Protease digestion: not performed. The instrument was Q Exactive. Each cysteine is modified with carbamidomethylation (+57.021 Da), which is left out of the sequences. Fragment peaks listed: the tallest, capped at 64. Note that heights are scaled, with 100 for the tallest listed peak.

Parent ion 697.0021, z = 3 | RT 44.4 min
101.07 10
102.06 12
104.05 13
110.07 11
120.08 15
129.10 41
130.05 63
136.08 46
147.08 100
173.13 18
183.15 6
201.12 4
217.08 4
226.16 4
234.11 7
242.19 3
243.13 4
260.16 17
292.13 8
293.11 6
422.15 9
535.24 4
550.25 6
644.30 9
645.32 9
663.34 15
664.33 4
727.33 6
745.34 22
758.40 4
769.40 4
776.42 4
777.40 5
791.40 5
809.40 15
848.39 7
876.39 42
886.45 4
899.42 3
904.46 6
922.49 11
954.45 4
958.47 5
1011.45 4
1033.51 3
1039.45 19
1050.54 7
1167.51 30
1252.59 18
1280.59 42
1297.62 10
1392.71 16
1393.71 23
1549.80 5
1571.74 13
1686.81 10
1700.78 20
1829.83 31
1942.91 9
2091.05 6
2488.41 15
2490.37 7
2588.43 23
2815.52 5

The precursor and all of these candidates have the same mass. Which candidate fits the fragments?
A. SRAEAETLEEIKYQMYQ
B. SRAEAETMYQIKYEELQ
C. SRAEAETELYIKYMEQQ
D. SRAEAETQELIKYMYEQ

B

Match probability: 99%
Peak labels:
  147.08 y1
  130.05 y1-NH3
  136.08 imm Y
  876.39 b8
  1280.59 b11
  1829.83 b15
  1167.51 b10
  745.34 b7
  1700.78 b14
  1039.45 b9
  1252.59 a11
  260.16 y2
  809.40 y6
  104.05 imm M
  1571.74 b13
  102.06 imm E
  922.49 y7
  644.30 b6
  422.15 int(YEE)
  1942.91 b16
  292.13 int(YQ)
  848.39 a8
  1050.54 y8
  727.33 b7-H2O
  550.25 int(KYEE)
  293.11 int(YE)
  791.40 y6-H2O
  243.13 y2-NH3
  1011.45 a9
  535.24 int(YEEL)
  1033.51 y8-NH3
  242.19 int(IK)